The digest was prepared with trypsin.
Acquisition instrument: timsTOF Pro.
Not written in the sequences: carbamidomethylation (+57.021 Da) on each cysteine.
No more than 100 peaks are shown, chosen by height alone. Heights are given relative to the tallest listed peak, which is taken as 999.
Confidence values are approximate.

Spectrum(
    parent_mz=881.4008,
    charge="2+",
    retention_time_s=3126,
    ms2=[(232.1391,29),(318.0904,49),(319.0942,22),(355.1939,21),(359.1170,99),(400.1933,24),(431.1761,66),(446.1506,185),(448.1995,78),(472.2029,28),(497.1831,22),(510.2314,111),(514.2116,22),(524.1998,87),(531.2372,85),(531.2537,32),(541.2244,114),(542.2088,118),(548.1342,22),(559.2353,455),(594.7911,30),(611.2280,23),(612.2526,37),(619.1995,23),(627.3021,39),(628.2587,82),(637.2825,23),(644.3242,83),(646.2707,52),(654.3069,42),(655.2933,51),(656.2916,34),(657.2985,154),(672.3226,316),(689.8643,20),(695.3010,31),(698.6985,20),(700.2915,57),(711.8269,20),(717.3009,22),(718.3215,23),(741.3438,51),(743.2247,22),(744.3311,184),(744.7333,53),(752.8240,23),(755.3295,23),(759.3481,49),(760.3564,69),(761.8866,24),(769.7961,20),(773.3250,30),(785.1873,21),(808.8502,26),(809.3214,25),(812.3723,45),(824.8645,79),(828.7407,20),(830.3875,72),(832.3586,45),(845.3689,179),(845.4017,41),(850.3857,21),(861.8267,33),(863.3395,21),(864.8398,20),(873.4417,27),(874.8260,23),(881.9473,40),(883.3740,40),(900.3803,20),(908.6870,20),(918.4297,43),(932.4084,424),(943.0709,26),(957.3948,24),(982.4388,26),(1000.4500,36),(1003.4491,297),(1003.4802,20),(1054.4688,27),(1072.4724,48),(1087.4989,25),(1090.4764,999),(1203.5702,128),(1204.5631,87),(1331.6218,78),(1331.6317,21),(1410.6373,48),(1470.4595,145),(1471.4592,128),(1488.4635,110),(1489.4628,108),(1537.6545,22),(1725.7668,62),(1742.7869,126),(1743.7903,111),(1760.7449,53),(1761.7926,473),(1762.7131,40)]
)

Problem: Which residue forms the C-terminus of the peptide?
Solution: Arginine, symbol R.

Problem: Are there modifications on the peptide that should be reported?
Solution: Negative.

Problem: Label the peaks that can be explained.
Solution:
  232.1391 y2 +GR
  510.2314 y4 +YD
  657.2985 y5 +F
  744.3311 y6 +S
  845.3689 y7 +T
  932.4084 y8 +S
  1003.4491 y9 +A
  1090.4764 y10 +S
  1203.5702 y11 +I
  1331.6218 y12 +Q
  824.8645 y15++ +SDD
  431.1761 b4
  559.2353 b5 +Q
  672.3226 b6 +I
  759.3481 b7 +S
  830.3875 b8 +A
  1072.4724 y10-H2O
  541.2244 b5-H2O
  542.2088 b5-NH3
  654.3069 b6-H2O
  655.2933 b6-NH3
  741.3438 b7-H2O
  812.3723 b8-H2O
  1000.4500 b10-H2O
  1087.4989 b11-H2O
  531.2372 a5
  644.3242 a6
  1761.7926 precursor
  318.0904 internal SDD
  359.1170 internal DDQ
  446.1506 internal SDDQ
  472.2029 internal DDQI
  319.0942 internal SDD iso1
  656.2916 b6-NH3 iso1
  1204.5631 y11 iso1

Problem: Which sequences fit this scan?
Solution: ISDDQISASTSFYDGR (99%)

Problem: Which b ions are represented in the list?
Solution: b4, b5, b6, b7 and b8.

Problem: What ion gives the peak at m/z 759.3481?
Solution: The ion b7 accounts for m/z 759.3481: the first 7 residues (ISDDQIS), charge 1+.